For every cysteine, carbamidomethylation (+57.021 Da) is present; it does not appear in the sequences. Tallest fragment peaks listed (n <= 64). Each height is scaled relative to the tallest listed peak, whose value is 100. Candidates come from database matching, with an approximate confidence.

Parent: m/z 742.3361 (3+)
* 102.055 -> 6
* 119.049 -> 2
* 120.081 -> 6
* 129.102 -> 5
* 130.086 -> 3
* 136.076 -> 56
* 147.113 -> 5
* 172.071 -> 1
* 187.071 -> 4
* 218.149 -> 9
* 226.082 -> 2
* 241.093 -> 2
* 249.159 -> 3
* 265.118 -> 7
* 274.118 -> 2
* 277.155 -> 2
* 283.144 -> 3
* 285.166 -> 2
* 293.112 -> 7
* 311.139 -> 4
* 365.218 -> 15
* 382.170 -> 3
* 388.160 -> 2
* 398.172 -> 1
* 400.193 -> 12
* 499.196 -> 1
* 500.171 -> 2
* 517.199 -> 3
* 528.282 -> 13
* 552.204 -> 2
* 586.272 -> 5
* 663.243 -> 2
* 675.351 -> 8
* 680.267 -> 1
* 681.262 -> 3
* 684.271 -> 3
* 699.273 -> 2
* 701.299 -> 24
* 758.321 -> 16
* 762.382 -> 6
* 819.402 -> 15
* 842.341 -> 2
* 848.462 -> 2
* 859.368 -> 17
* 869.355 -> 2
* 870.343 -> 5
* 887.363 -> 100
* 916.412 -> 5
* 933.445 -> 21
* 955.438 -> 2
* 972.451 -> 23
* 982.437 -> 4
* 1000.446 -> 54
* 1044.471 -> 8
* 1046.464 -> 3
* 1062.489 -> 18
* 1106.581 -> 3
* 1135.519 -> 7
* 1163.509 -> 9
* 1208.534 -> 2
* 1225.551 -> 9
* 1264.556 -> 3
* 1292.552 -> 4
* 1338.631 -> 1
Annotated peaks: 887.363 (b7+) | 136.076 (immonium Y) | 1000.446 (b8+) | 701.299 (b5+) | 972.451 (a8+) | 933.445 (y8+) | 1062.489 (y9+) | 859.368 (a7+) | 758.321 (b6+) | 819.402 (y7+) | 365.218 (y3+) | 528.282 (y4+) | 400.193 (b3+) | 1225.551 (y10+) | 1163.509 (b9+) | 218.149 (y2+) | 675.351 (y5+) | 1044.471 (y9-H2O+) | 1135.519 (a9+) | 265.118 (int YE-CO) | 293.112 (int YE) | 120.081 (immonium F) | 102.055 (immonium E) | 762.382 (y6+) | 916.412 (y8-NH3+) | 147.113 (y1+) | 586.272 (b4+) | 870.343 (b7-NH3+) | 129.102 (y1-H2O+) | 311.139 (int FY) | 187.071 (int GE) | 982.437 (b8-H2O+) | 1292.552 (b10+) | 249.159 (int LY-CO) | 283.144 (int FY-CO) | 130.086 (y1-NH3+) | 684.271 (b5-NH3+) | 1264.556 (a10+) | 277.155 (int LY) | 869.355 (b7-H2O+) | 285.166 (b2+) | 1208.534 (y10-NH3+) | 1338.631 (y11+) | 398.172 (int SFY) | 172.071 (int NG)
Proposed peptide: RQDWDGELYENGSFYFAK
Probability correct: 99%
Modified residues: none
Elemental formula: C102H137N25O32
Error: +0.1 ppm
Bonds covered: 16 of 17
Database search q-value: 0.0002
Measured neutral mass: 2223.986 Da
Order not shown by the fragments: R1-Q2

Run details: Conditions of this sample: material: cells. Peptides were produced with trypsin as the protease. MS used: Orbitrap Fusion Lumos.